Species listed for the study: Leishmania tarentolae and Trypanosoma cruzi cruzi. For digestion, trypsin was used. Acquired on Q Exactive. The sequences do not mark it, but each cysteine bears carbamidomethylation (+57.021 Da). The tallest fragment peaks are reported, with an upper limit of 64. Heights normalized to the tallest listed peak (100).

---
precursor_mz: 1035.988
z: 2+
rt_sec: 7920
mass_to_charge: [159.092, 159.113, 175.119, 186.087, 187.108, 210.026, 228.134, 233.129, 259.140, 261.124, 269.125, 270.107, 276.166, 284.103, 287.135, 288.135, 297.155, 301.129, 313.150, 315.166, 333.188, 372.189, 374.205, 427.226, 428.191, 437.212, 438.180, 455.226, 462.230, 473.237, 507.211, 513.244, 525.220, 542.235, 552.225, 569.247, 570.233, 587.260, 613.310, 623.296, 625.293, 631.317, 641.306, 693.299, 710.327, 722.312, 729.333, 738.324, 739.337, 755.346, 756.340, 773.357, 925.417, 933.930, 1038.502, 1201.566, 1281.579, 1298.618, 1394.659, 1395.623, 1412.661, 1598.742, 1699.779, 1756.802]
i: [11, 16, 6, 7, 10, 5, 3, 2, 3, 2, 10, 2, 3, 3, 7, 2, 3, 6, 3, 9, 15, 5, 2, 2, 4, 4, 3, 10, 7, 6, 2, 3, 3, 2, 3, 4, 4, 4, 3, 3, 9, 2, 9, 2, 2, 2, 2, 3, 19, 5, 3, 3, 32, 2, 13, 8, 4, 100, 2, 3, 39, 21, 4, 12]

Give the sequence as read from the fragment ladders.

A neutral mass of 2069.961 Da follows from the precursor at m/z 1035.988 with charge 2+.

y series (read from the C-terminus; start 19.018, water plus a proton):
y1 175.119: +156.101 = R
y2 276.166: +101.047 = T
y3 333.188: +57.022 = G
y4 462.230: +129.042 = E
y5 625.293: +163.063 = Y
y6 739.337: +114.044 = N
y7 925.417: +186.080 = W
y8 1038.502: +113.085 = L/I
y9 1201.566: +163.064 = Y
y10 1298.618: +97.052 = P
y11 1412.661: +114.043 = N
y12 1598.742: +186.081 = W
y13 1699.779: +101.037 = T
y14 1756.802: +57.023 = G
Gap from the last y ion to MH+: 314.17 = a gap (could be K + W, in either order)

b series from the N-terminal end, starting value H+ (1.007):
b2 187.108: +186.101 = a gap (could be S + V, in either order)
b3 315.166: +128.058 = Q
b4 372.189: +57.023 = G
b5 473.237: +101.048 = T
b7 773.357: +300.120 = a gap (could be H + Y, or N + W, in either order)

The steps fix (186.101 Da)QGTWNPYLWNYEGTR, where a mass stands for residues that they leave open. L stands for leucine or isoleucine, which have the same mass.

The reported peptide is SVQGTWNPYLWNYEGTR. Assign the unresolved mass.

SV accounts for the 186.101 gap (calc. 186.100).
Its calculated mass is 2069.960 Da, and the precursor gives 2069.961.

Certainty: 99%
Interpreted peaks:
mz,ion
1298.618,y10
1412.661,y11
925.417,y7
1598.742,y12
739.337,y6
159.113,a2
333.188,y3
1038.502,y8
1756.802,y14
159.092,imm(W)
269.125,internal-QGT-18
187.108,b2
455.226,b5-18
625.293,y5
641.306,b6-18
315.166,b3
1201.566,y9
186.087,internal-QG
287.135,internal-QGT
462.230,y4
175.119,y1
473.237,b5
301.129,internal-WN
755.346,b7-18
372.189,b4
1281.579,y10-17
1699.779,y13
1395.623,y11-17
259.140,y2-17
276.166,y2
773.357,b7
297.155,b3-18
228.134,internal-VQ
288.135,internal-TW
1394.659,y11-18
261.124,internal-PY
233.129,internal-PY-28
933.930,y15-18(2+)
722.312,y6-17
374.205,internal-PYL